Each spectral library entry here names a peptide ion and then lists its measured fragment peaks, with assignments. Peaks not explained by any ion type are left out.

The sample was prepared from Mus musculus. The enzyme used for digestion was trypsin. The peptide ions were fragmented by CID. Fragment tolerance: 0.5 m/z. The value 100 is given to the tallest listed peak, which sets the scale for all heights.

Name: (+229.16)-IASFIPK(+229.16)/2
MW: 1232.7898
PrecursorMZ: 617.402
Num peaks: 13
315.2 7 a1
343.3 20 b1
376.1 23 y1
414.2 18 b2
473.2 100 y2 or a3
501.1 14 b3
586.2 19 y3
608.4 32 precursor-18^2
648.1 24 b4
733.2 14 y4
761.2 70 b5
820.3 20 y5
891.4 35 y6
Assignment confidence: very high, 99%

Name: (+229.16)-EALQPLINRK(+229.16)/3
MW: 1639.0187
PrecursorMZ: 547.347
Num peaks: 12
376.3 38 y1
384.7 16 b5^2
430.1 16 b2
485.3 26 y6^2
515.1 26 a3 or y2-17
541.5 100 precursor-18^3
605.8 22 y8^2
629.2 32 y3-17
641.3 68 y9^2
671.2 63 b4
881.3 16 b6
969.4 11 y6
Assignment confidence: very high, 99%